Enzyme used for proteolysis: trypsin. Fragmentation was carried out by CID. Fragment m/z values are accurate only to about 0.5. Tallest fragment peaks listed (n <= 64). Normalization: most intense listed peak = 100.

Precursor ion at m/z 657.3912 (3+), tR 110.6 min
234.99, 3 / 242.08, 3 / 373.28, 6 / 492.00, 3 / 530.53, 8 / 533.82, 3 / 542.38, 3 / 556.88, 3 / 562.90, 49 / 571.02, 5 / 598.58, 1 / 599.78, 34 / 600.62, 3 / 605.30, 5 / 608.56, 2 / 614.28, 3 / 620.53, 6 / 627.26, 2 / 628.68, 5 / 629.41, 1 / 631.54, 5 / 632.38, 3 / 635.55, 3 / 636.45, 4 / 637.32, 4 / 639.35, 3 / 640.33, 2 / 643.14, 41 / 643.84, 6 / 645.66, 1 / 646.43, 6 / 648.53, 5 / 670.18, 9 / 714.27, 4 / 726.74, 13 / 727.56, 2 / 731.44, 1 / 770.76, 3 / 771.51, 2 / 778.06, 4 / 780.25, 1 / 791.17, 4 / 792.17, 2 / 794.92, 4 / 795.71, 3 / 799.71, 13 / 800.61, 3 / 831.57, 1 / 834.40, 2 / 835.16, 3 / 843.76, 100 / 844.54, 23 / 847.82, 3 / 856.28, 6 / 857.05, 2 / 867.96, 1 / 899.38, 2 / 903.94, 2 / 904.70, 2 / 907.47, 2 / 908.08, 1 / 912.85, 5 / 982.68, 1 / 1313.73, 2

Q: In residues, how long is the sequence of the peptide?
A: 18 amino acid residues.

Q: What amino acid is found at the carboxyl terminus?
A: Lysine, K.

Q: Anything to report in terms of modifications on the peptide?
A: Yes, carbamylation on the N-terminus.

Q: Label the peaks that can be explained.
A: 373.28 y3, 982.68 y9, 492.00 y9 2+, 620.53 y12 2+, 670.18 y13 2+, 726.74 y14 2+, 794.92 y15 2+, 843.76 y16 2+, 907.47 y17 2+, 731.44 b6, 799.71 b15 2+, 856.28 b16 2+, 614.28 b5-H2O, 562.90 y16 3+ or b11-H2O 2+

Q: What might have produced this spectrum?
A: [+43.0058]-IQPHLVVGTPGRIADLIK
Match confidence: 85%
Alternatives: another sequence or form, probability 15%

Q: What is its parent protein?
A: DEAD-box ATP-dependent RNA helicase CshB (cshB, P54475), residues 124 to 141.

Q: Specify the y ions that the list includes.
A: y3, y9, y12, y13, y14, y15, y16 and y17.

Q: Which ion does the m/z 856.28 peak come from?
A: m/z 856.28 corresponds to b16 2+, i.e. the first 16 residues (IQPHLVVGTPGRIADL), charge 2+.

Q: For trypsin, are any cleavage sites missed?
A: 1, namely after R12.